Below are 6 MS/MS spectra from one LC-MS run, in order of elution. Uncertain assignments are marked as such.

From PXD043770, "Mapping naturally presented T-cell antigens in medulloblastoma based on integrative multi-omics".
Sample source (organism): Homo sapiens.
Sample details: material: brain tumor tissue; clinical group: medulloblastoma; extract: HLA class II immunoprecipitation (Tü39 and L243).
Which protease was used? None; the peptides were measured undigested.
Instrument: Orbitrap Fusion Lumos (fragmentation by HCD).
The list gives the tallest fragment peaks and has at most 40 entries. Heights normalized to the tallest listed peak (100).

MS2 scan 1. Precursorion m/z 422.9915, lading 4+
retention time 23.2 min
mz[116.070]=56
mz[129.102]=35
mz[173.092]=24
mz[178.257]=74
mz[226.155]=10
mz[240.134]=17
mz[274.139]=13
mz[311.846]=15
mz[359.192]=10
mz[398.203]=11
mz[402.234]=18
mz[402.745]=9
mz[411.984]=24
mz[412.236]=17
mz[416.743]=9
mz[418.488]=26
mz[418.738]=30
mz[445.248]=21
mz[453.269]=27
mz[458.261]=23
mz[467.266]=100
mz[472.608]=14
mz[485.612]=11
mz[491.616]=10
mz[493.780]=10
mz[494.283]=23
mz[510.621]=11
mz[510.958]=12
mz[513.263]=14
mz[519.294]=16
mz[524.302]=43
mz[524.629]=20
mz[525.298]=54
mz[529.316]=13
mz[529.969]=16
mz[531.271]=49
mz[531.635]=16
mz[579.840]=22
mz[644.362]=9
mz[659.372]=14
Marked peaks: [(116.070, "y1 +P"), (173.092, "y2 +G"), (274.139, "y3 +T"), (402.234, "y4 +K"), (531.271, "y5 +E"), (659.372, "y6 +K"), (510.958, "y13+++"), (529.969, "y14+++ +G"), (416.743, "b7++"), (467.266, "b8++ +T"), (311.846, "b8+++"), (579.840, "b10++ +PK"), (644.362, "b11++ +E"), (472.608, "b12+++ +K"), (525.298, "b14+++ +TG"), (513.263, "y5-H2O"), (458.261, "b8-H2O++"), (418.488, "precursor-H2O++++"), (418.738, "precursor-NH3++++"), (226.155, "internal PK"), (359.192, "internal EKT")]
Assignment: TGYRVRVTPKEKTGP [99%]
Chemical formula: C74H125N23O22

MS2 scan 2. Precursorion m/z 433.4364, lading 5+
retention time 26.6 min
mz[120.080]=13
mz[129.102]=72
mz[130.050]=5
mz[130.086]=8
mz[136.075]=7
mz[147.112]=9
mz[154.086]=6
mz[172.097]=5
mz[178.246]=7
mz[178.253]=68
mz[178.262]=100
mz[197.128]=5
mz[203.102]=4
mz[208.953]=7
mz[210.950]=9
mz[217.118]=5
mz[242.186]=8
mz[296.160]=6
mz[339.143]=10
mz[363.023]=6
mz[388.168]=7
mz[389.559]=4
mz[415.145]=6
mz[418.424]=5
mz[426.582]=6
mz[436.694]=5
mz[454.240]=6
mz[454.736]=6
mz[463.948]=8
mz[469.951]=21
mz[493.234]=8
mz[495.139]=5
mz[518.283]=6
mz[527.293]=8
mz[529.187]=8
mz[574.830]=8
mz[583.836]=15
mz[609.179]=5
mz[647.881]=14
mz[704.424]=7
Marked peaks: [(147.112, "y1 +K"), (527.293, "y9++"), (583.836, "y10++ +I"), (389.559, "y10+++"), (647.881, "y11++ +K"), (704.424, "y12++ +L"), (469.951, "y12+++"), (529.187, "b5"), (129.102, "y1-H2O"), (130.086, "y1-NH3"), (454.240, "y8-H2O++"), (454.736, "y8-NH3++"), (518.283, "y9-H2O++"), (574.830, "y10-H2O++"), (415.145, "internal PSDD")]
Assignment: NPSDDNILKIKQGAKEQHK [90%]
Chemical formula: C92H155N29O31

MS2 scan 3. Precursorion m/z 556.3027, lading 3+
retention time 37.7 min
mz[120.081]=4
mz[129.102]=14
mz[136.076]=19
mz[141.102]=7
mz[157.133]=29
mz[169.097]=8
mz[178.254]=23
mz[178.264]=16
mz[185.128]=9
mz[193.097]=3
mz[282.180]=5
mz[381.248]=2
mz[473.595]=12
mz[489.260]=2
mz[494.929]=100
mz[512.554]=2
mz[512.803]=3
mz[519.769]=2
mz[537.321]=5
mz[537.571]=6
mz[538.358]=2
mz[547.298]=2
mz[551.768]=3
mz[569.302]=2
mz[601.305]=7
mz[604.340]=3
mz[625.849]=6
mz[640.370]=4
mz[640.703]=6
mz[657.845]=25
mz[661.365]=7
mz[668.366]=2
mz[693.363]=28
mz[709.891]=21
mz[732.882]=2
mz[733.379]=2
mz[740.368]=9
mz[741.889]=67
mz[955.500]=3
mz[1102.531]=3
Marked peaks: [(740.368, "y6"), (955.500, "y8 +SK"), (1102.531, "y9 +M[+15.9949]"), (551.768, "y9++"), (601.305, "y10++ +V"), (657.845, "y11++ +L"), (693.363, "y12++ +A"), (741.889, "y13++ +P"), (494.929, "y13+++"), (185.128, "b2 +AL"), (282.180, "b3 +P"), (519.769, "y9-CH4SO++"), (569.302, "y10-CH4SO++"), (625.849, "y11-CH4SO++"), (661.365, "y12-CH4SO++"), (709.891, "y13-CH4SO++"), (732.882, "y13-H2O++"), (733.379, "y13-NH3++"), (157.133, "a2"), (141.102, "internal PA-CO"), (169.097, "internal PA"), (381.248, "internal PALV")]
Assignment: ALPALVM[+15.9949]SKGHRIEE [99%]
Chemical formula: C72H123N21O22S

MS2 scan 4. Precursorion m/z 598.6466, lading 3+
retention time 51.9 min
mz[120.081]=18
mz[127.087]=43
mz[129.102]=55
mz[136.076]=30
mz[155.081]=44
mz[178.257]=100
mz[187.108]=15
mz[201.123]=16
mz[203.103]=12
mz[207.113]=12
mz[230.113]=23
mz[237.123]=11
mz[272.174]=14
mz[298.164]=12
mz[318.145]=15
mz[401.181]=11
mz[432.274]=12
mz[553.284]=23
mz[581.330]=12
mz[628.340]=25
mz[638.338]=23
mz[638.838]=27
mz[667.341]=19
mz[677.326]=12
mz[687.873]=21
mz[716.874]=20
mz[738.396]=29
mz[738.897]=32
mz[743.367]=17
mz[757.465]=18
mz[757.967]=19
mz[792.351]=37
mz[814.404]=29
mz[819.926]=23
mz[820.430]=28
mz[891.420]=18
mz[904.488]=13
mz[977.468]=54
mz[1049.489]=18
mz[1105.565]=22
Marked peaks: [(638.338, "y12++"), (904.488, "b10"), (120.081, "imm F"), (638.838, "y12++ iso1")]
Assignment: AGSFVGKVSAVDKDFGPN-[-0.9840] [60%]; else something unlisted [40%]
Likely co-fragmented peptide: GPYTVAVKYADQEVPR/3 at m/z 598.31, with b2 155.081, y2 272.174, b3 318.145, y5 628.340, y6 743.367, y7 814.404, y8 977.468, y9 1105.565

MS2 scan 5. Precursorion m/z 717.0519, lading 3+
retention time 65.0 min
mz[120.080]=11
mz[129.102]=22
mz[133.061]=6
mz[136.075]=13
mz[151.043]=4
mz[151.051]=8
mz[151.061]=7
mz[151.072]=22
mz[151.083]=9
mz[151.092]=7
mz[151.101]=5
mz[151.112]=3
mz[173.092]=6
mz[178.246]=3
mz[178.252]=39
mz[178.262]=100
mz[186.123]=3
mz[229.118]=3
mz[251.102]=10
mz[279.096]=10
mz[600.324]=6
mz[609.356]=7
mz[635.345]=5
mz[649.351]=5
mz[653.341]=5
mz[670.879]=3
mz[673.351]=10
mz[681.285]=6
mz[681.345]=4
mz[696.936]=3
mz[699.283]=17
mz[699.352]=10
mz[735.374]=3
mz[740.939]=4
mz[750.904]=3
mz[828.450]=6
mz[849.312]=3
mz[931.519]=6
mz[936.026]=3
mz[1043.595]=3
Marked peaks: [(1043.595, "y9"), (936.026, "y17++"), (279.096, "b2 +DY"), (229.118, "y2-H2O"), (251.102, "a2"), (136.075, "imm Y")]
Assignment: DYVEKGTQGKIVDLVKELD [60%]; else something unlisted [40%]

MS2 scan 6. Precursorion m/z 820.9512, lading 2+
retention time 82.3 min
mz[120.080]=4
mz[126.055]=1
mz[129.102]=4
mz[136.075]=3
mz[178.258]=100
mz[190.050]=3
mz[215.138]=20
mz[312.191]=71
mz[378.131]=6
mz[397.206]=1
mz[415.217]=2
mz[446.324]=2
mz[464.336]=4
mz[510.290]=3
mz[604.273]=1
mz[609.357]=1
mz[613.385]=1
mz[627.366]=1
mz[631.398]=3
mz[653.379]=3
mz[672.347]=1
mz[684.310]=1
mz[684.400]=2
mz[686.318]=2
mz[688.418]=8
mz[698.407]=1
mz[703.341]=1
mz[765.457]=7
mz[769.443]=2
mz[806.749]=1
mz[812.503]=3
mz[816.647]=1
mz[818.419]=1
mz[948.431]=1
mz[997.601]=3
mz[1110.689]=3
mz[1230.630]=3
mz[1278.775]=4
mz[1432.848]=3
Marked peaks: [(215.138, "y2 +PV"), (312.191, "y3 +P"), (415.217, "b4"), (627.366, "b6 +IV"), (698.407, "b7 +A"), (769.443, "b8 +A"), (1230.630, "b12"), (397.206, "b4-H2O"), (510.290, "b5-H2O"), (609.357, "b6-H2O")]
Assignment: AIETIVAAM[+15.9949]SNLVPPV [90%]
Chemical formula: C73H125N17O23S